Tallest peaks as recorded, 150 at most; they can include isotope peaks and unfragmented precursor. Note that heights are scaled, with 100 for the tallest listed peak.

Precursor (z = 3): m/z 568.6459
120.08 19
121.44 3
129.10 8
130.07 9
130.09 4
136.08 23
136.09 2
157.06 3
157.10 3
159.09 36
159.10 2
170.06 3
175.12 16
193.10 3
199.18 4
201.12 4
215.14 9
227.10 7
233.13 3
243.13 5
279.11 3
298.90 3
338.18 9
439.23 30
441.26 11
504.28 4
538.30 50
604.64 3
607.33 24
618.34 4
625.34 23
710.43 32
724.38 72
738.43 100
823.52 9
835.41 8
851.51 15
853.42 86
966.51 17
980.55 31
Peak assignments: 175.12 -> y1 +R, 338.18 -> y2 +Y, 439.23 -> y3 +T, 538.30 -> y4 +V, 724.38 -> y5 +W, 853.42 -> y6 +E, 966.51 -> y7 +I, 441.26 -> b4, 625.34 -> b6 +PS, 738.43 -> b7 +L, 851.51 -> b8 +I, 980.55 -> b9 +E, 835.41 -> y6-H2O, 607.33 -> b6-H2O, 710.43 -> a7, 201.12 -> int. SL, 215.14 -> int. IE-CO, 243.13 -> int. IE, 136.08 -> imm. Y, 159.09 -> imm. W
Best hit: RNLGPSLIEWVTYR
Conf.: 0.99
Modifications: none | Formula: C78H122N22O21 | Monoisotopic mass: 1702.9155 Da | Precursor mass error: +0.2 ppm | Explained intensity: 86% | Cleavages seen: 9 of 13 | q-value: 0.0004 | From protein: 2-oxoisovalerate dehydrogenase subunit alpha (bkdA1, Q9I1M2) | Observed mass: 1702.916 Da

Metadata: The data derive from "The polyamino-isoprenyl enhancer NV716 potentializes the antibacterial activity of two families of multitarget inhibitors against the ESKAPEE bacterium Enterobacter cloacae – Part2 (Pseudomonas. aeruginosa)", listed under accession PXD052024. Sample species: Pseudomonas aeruginosa BWHPSA046. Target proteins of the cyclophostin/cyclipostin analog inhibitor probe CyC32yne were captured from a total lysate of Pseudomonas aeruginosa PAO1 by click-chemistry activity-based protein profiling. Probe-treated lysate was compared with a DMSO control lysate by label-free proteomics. Experimental condition: strain: PAO1; material: total cell lysate; extract: streptavidin enrichment of desthiobiotin-clicked proteins. The enzyme used for digestion was trypsin. Measured on Q Exactive Plus. Processing: isotope clusters collapsed and converted to charge 1; other peaks left as measured.